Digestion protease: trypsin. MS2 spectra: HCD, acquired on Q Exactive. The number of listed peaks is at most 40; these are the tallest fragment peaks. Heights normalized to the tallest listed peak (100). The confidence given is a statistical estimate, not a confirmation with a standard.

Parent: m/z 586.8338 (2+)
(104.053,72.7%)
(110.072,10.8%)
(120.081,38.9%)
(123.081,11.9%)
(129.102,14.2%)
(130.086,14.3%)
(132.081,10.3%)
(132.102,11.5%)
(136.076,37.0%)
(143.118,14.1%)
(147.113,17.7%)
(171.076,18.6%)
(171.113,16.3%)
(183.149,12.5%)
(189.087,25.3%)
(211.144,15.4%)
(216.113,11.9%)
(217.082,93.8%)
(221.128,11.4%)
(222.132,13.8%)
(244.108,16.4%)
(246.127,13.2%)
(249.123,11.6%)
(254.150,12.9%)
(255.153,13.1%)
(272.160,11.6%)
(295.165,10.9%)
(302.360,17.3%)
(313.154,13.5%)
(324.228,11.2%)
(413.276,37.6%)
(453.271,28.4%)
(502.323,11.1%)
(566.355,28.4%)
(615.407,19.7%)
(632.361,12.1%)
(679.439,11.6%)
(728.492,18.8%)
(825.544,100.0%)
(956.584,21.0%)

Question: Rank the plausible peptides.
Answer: TDMPLIEIIK [0.99]

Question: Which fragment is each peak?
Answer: imm M 104.053 | y1-18 129.102 | y1-17 130.086 | y1 147.113 | int. PL-28 183.149 | a2 189.087 | int. PL 211.144 | b2 217.082 | int. PLI 324.228 | y7^2+ 413.276 | int. PLIE 453.271 | y4 502.323 | int. PLIEI 566.355 | y5 615.407 | int. PLIEII 679.439 | y6 728.492 | y7 825.544 | y8 956.584

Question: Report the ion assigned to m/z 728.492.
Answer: m/z 728.492 represents y6, namely the last 6 residues (LIEIIK), charge 1+.

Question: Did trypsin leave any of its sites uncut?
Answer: None were missed.

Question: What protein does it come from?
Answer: Amino acid permease (JBJ86_06560, A0AAN5T0G7), residues 249 to 258; it is shared, with other genes numbering 4.